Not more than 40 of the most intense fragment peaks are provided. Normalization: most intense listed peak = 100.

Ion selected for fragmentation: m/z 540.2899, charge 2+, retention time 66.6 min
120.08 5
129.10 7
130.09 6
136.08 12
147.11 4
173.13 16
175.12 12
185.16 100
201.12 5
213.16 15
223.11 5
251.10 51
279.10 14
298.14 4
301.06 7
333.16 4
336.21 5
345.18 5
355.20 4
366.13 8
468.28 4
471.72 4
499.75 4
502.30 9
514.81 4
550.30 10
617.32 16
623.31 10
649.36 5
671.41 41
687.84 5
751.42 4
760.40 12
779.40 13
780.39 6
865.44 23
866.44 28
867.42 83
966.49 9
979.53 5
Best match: LVSYDIVDR, very high
Formula: C48H78N12O16 | Theoretical neutral mass: 1078.5659 Da | Matched intensity: 58% | Bond coverage: 6 of 8 | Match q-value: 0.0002 | Precursor neutral mass: 1078.565 Da | Order not shown by the fragments: I6-D8
Ions assigned:
* 185.16 = a2
* 867.42 = y7
* 251.10 = int(SY)
* 617.32 = y5
* 213.16 = b2
* 279.10 = int(YD)
* 175.12 = y1
* 136.08 = Imm-Y
* 966.49 = y8
* 502.30 = y4
* 366.13 = int(SYD)
* 780.39 = y6
* 223.11 = int(SY-CO)

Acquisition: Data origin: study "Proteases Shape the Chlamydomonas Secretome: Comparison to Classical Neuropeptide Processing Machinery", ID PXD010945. Sample origin: Chlamydomonas reinhardtii. Conditions of this sample: material: soluble secretome of mating gametes; extract: SDS-PAGE gel slice, tryptic digest. The peptides come from proteins digested with trypsin. The mass spectrometer was Orbitrap Fusion.